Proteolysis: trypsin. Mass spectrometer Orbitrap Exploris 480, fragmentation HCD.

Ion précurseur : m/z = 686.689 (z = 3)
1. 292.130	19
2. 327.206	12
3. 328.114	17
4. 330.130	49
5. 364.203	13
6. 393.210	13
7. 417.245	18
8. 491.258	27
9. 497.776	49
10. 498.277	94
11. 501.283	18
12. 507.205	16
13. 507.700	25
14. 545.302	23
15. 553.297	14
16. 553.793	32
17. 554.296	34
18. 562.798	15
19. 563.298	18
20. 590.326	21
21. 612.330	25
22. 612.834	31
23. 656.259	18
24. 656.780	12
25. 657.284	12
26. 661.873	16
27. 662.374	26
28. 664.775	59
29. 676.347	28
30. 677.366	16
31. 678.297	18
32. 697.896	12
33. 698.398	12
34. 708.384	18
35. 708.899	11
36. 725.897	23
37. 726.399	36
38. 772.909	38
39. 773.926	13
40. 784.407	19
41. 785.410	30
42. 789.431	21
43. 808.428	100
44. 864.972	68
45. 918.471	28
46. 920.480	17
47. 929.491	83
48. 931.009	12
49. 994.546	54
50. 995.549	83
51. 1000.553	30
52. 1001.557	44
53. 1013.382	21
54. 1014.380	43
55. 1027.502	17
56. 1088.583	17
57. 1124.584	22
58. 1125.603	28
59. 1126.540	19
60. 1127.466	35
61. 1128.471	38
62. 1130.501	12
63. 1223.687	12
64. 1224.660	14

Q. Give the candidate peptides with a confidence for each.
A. AEELAEDRLIELMQGGGVK (confidence 99%)

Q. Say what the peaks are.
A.
* 330.130 = b_3+
* 417.245 = y_5+
* 545.302 = y_6+
* 676.347 = y_7+
* 708.384 = y_13++
* 772.909 = y_14++
* 789.431 = y_8+
* 808.428 = y_15++
* 864.972 = y_16++
* 918.471 = y_9+
* 920.480 = y_17-H2O++
* 929.491 = y_17++
* 1027.502 = b_9+